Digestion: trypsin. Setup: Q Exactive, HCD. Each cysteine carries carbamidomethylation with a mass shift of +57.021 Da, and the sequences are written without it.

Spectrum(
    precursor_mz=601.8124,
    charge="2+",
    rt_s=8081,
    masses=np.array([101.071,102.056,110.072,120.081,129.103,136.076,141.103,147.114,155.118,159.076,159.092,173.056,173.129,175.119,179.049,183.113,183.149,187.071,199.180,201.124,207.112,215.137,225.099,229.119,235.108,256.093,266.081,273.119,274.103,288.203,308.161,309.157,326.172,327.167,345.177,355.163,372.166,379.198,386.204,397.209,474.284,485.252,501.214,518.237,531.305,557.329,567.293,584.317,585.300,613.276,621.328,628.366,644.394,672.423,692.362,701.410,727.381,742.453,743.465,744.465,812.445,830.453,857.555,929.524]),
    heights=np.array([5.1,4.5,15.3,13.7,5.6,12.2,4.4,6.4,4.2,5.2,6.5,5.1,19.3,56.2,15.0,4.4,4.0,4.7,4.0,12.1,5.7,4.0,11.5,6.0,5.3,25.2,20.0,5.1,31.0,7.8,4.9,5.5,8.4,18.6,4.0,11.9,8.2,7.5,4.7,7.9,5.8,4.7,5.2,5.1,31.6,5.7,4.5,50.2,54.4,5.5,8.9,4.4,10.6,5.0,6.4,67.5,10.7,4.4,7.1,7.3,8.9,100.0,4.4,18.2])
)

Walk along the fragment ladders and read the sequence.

The 2+ precursor ion, m/z 601.8124, has neutral mass 1201.610 Da.

The y series is read from the C-terminus and starts from water plus a proton (19.018):
y1 175.119: +156.101 = R
y2 288.203: +113.084 = L/I
y3 474.284: +186.081 = W
y4 531.305: +57.021 = G
y5 644.394: +113.089 = L/I
y6 701.410: +57.016 = G
y7 830.453: +129.043 = E
y8 929.524: +99.071 = V
What remains between the final y ion and the whole peptide (MH+)? 273.09 = perhaps S + W (order unknown)

Beginning at a proton (1.007), read the b ions from the N-terminus:
b2 173.056: +172.049 = perhaps D + G (order unknown)
b3 274.103: +101.047 = T

Reading, N- to C-terminus: [172.049]TVEGLGWLR (unresolved stretches are given as masses). Mass does not tell L from I, so L stands for either.

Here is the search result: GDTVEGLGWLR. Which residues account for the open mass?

172.049: GD, 172.048 by calculation
Whole peptide: calculated 1201.609 Da, measured 1201.610.

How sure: almost certain, 99%
Interpreted peaks: {"y(7)": 830.453, "y(6)": 701.410, "y(1)": 175.119, "y(4)": 531.305, "b(3)": 274.103, "b(3)-H2O": 256.093, "internal TV-CO": 173.129, "y(8)": 929.524, "internal TV": 201.124, "b(4)-H2O": 355.163, "y(5)": 644.394, "y(7)-H2O": 812.445, "y(2)": 288.203, "W immonium": 159.092, "internal VE": 229.119, "y(3)": 474.284, "internal EG-CO": 159.076, "b(2)": 173.056, "internal EG": 187.071, "E immonium": 102.056, "internal TV-H2O": 183.113}